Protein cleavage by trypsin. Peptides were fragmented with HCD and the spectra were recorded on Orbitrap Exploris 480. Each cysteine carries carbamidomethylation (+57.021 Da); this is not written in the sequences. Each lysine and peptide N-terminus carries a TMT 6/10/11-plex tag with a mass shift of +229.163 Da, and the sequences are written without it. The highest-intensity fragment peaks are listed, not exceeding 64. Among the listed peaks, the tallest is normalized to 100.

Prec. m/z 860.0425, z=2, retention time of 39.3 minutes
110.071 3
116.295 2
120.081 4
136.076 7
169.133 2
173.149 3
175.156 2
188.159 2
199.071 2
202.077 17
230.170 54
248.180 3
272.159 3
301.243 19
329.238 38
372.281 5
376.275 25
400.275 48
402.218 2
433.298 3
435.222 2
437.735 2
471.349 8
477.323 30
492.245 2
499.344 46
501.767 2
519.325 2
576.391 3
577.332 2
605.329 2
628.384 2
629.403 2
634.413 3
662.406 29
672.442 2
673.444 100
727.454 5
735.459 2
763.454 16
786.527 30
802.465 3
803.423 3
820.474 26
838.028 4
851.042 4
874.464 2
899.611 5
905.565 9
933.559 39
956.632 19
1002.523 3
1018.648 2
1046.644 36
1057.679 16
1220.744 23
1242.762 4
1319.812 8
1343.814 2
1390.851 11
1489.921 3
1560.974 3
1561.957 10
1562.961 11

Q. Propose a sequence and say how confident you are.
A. VAVYTGILPVTK
Estimated confidence: 99%

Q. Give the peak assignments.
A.
- 673.444: y4
- 230.170: whole tag
- 400.275: b2
- 499.344: b3
- 933.559: b7
- 329.238: b1
- 1046.644: b8
- 786.527: y5
- 477.323: y2
- 662.406: b4
- 820.474: b6
- 376.275: y1
- 1220.744: y9
- 301.243: a1
- 956.632: y7
- 763.454: b5
- 1057.679: y8
- 1390.851: y11
- 905.565: a7
- 1319.812: y10
- 471.349: a3
- 136.076: imm. Y
- 372.281: a2
- 899.611: y6
- 851.042: p-18^2+
- 1242.762: b10
- 634.413: a4
- 272.159: TGI internal
- 576.391: y3
- 802.465: b6-18
- 435.222: AVYT internal
- 735.459: a5
- 1018.648: a8
- 1343.814: b11

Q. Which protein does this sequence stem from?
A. M48 family peptidase (EU348_13420, A0A411DP76, Chryseobacterium indologenes), residues 114 to 125 (not unique: other genes encoding it, 4).